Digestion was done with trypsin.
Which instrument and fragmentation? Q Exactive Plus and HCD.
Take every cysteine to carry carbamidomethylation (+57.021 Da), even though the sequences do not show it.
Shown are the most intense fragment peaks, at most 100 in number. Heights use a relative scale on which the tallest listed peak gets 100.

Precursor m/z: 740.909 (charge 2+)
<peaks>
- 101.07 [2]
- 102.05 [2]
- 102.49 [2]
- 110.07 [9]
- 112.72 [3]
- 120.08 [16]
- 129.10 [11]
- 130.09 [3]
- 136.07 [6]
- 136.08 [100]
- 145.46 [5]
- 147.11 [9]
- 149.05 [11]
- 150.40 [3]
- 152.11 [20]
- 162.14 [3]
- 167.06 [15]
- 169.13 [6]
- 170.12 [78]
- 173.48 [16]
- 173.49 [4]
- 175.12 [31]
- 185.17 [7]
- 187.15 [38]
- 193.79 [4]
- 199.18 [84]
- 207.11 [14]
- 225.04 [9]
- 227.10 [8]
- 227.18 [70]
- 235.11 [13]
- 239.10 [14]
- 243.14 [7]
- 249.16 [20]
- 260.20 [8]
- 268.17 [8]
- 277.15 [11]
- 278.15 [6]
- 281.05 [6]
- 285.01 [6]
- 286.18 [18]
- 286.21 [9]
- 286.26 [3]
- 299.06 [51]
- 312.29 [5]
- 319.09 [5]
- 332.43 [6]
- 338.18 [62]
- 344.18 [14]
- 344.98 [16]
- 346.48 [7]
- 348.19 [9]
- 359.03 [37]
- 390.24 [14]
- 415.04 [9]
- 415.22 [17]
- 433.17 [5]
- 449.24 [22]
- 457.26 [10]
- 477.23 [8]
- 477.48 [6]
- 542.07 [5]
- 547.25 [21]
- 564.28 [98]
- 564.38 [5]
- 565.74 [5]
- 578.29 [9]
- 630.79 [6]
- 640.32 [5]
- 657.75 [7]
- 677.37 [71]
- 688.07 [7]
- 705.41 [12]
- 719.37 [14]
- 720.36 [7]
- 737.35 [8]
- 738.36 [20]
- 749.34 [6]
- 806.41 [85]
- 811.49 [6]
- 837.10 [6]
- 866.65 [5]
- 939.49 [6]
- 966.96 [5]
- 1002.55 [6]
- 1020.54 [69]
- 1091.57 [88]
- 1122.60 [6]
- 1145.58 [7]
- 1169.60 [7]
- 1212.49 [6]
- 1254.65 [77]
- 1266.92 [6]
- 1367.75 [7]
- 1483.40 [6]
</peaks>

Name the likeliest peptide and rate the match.
LLYAK(+86.04)EIPEYR (90%)

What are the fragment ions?
Imm-Y 136.08; y4 564.28; y8 1091.57; y6 806.41; a2 199.18; y9 1254.65; y5 677.37; b2 227.18; y7 1020.54; y2 338.18; y1 175.12; YAK(+86.04) internal 449.24; y4-NH3 547.25; LY-CO internal 249.16; AK(+86.04) internal 286.18; AK(+86.04)E internal 415.22; K(+86.04)E internal 344.18; YA-CO internal 207.11; b3 390.24; YA internal 235.11; LY internal 277.15; K(+86.04)EI internal 457.26; LYA internal 348.19; PE internal 227.10; EI internal 243.14; Imm-E 102.05

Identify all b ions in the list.
b2 and b3.